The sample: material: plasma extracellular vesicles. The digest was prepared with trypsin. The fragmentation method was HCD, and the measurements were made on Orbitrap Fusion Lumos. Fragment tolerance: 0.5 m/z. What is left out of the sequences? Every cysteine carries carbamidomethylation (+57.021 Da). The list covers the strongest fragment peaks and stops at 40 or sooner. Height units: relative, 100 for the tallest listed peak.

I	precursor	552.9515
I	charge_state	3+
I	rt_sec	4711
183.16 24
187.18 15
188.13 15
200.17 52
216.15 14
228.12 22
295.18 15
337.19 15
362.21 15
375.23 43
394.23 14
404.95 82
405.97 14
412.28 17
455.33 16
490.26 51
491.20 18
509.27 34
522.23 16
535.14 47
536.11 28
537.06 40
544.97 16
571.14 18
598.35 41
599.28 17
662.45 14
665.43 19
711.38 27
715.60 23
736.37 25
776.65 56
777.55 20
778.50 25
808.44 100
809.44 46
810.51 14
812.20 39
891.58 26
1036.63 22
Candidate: NLM(ox)FVDIPIADHQK
Probability: 99%
Mass error: -0.9 ppm
Intensity explained: 47%
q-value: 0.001
Precursor neutral mass: 1655.833 Da
Residues the ladder does not order: N1-L2, A10-D11, H12-K14
Fragment assignments: 200.17 -> a2, 228.12 -> b2, 375.23 -> b3, 394.23 -> y3-H2O, 404.95 -> y7++, 412.28 -> y3, 522.23 -> b4, 598.35 -> y5, 599.28 -> y5 isotope, 711.38 -> y6, 715.60 -> y12++, 736.37 -> b6, 808.44 -> y7, 809.44 -> y7 isotope, 1036.63 -> y9